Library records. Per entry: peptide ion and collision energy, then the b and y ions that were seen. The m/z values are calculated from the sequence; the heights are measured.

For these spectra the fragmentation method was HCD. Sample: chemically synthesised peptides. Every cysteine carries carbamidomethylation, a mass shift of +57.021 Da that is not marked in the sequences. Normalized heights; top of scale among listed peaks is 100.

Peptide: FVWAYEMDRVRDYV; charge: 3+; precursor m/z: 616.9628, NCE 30
```
[118.0863,2] = y1
[247.1441,9] = b2
[404.2272,3] = y6++
[433.2234,1] = b3
[504.2605,1] = b4
[527.2609,2] = y8++
[591.7822,2] = y9++
[673.3139,14] = y10++
[708.8325,27] = y11++
[801.8721,100] = y12++
[807.4471,2] = y6
[851.4063,7] = y13++
```

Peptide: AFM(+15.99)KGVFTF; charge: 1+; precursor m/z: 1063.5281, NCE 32
```
[219.1128,69] = b2
[366.1482,83] = b3
[494.2432,38] = b4
[551.2646,100] = b5
[650.3331,91] = b6
[698.3872,71] = y6
[797.4014,23] = b7
```

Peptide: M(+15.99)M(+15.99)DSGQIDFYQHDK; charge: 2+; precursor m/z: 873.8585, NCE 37
```
[147.1128,12] = y1
[262.1397,38] = y2
[295.0781,39] = b2
[399.1987,100] = y3
[410.1050,16] = b3
[497.1371,10] = b4
[527.2573,27] = y4
[682.2171,4] = b6
[690.3206,33] = y5
[837.3890,43] = y6
[952.4159,42] = y7
[1065.5000,27] = y8
[1250.5801,15] = y10
[1337.6121,16] = y11
[1452.6390,11] = y12
```

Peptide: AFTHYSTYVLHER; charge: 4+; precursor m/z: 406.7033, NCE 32
```
[175.1190,50] = y1
[219.1128,6] = b2
[221.1139,27] = y3++
[277.6559,18] = y4++
[304.1616,26] = y2
[327.1901,6] = y5++
[408.7218,7] = y6++
[435.5509,9] = y10+++
[441.2205,88] = y3
[457.2194,1] = b4
[459.2456,5] = y7++
[469.2335,4] = y11+++
[502.7616,8] = y8++
[554.3045,100] = y4
[584.2933,7] = y9++
[652.8228,3] = y10++
[653.3729,40] = y5
[707.3148,2] = b6
[725.3435,2] = b12++
[816.4363,13] = y6
[917.4839,7] = y7
[1004.5160,12] = y8
[1167.5793,4] = y9
```

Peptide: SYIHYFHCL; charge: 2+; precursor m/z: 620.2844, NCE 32
```
[132.1019,9] = y1
[251.1026,99] = b2
[292.1326,100] = y2
[429.1915,92] = y3
[438.6947,71] = y6++
[495.2367,20] = y7++
[501.2456,43] = b4
[576.2599,42] = y4
[664.3090,44] = b5
[739.3232,56] = y5
[811.3774,42] = b6
[876.3821,82] = y6
[948.4363,21] = b7
[989.4662,23] = y7
```

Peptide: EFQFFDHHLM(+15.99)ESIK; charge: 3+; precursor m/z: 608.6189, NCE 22
```
[147.1128,9] = y1
[277.1183,15] = b2
[347.2289,1] = y3
[368.6991,1] = y6++
[405.1768,8] = b3
[437.2286,2] = y7++
[505.7580,20] = y8++
[563.2715,21] = y9++
[623.3069,2] = y5
[636.8057,56] = y10++
[674.7926,2] = b10++
[710.3399,100] = y11++
[736.3909,4] = y6
[739.3139,2] = b11++
[774.3692,72] = y12++
[782.8299,2] = b12++
[814.3406,1] = b6
[839.3719,4] = b13++
[847.9034,5] = y13++
[873.4499,2] = y7
```

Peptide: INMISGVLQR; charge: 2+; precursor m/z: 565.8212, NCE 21
```
[175.1190,5] = y1
[228.1343,49] = b2
[303.1775,5] = y2
[359.1747,46] = b3
[416.2616,9] = y3
[452.2577,5] = y8++
[472.2588,21] = b4
[509.2791,7] = y9++
[515.3300,2] = y4
[559.2908,5] = b5
[572.3515,27] = y5
[659.3835,100] = y6
[715.3807,5] = b7
[772.4676,42] = y7
[903.5081,51] = y8
[1017.5510,10] = y9
```

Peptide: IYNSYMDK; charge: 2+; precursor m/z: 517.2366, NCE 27
```
[147.1128,2] = y1
[262.1397,6] = y2
[277.1547,20] = b2
[379.1629,1] = y6++
[391.1976,2] = b3
[393.1802,8] = y3
[460.6945,3] = y7++
[478.2296,1] = b4
[556.2435,7] = y4
[643.2756,16] = y5
[757.3185,100] = y6
[920.3818,63] = y7
```

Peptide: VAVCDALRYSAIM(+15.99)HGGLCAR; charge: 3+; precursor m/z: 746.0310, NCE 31
```
[171.1128,76] = b2
[175.1190,14] = y1
[270.1812,16] = b3
[385.6899,54] = y7++
[406.1867,7] = y3
[443.2342,11] = b8++
[459.2076,24] = y8++
[515.7497,9] = y9++
[519.2708,7] = y4
[568.2819,11] = b10++
[576.2922,28] = y5
[594.7842,13] = y11++
[603.8004,7] = b11++
[616.2759,7] = b6
[633.3137,100] = y6
[754.3665,7] = y13++
[770.3726,75] = y7
[802.3896,10] = b14++
[810.9085,8] = y14++
[846.4271,23] = y15++
[903.9406,19] = y16++
[917.4080,21] = y8
[983.9559,52] = y17++
[1031.4869,7] = b19++
[1033.4901,42] = y18++
[1048.5244,8] = b9
[1069.0087,24] = y19++
[1206.5936,29] = b11
[1319.6776,18] = b12
[1466.7130,11] = b13
```

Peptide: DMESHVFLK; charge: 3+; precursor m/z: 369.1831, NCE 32
```
[147.1128,100] = y1
[247.0747,8] = b2
[260.1969,44] = y2
[322.2000,45] = y5++
[365.7159,40] = y6++
[407.2653,61] = y3
[430.2372,10] = y7++
[495.7575,5] = y8++
[506.3337,49] = y4
[643.3926,14] = y5
[730.4246,13] = y6
[859.4672,6] = y7
```

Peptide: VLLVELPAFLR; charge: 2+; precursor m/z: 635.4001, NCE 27
```
[175.1190,2] = y1
[213.1598,98] = b2
[288.2030,2] = y2
[302.1843,2] = y5++
[326.2438,60] = b3
[358.7263,2] = y6++
[423.2476,1] = y7++
[425.3122,11] = b4
[435.2714,2] = y3
[472.7818,2] = y8++
[506.3085,2] = y4
[529.3239,7] = y9++
[554.3548,12] = b5
[585.8659,1] = y10++
[603.3613,90] = y5
[667.4389,6] = b6
[716.4454,39] = y6
[845.4880,100] = y7
[944.5564,67] = y8
[1057.6405,50] = y9
[1170.7245,2] = y10
```

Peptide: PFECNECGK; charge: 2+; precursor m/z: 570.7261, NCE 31
```
[147.1128,14] = y1
[204.1343,15] = y2
[245.1284,51] = b2
[364.1649,29] = y3
[374.1711,20] = b3
[493.2075,7] = y4
[534.2017,3] = b4
[607.2504,14] = y5
[767.2811,46] = y6
[777.2872,6] = b6
[896.3237,100] = y7
[1043.3921,76] = y8
```

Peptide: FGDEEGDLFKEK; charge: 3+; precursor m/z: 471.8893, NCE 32
```
[147.1128,56] = y1
[205.0972,37] = b2
[276.1554,30] = y2
[320.1241,23] = b3
[332.7050,12] = y5++
[404.2504,46] = y3
[418.7292,19] = y7++
[449.1667,9] = b4
[483.2505,13] = y8++
[547.7719,26] = y9++
[551.3188,65] = y4
[605.2853,33] = y10++
[633.7961,100] = y11++
[750.2577,11] = b7
[779.4298,20] = y6
[836.4512,83] = y7
[965.4938,47] = y8
[1094.5364,8] = y9
```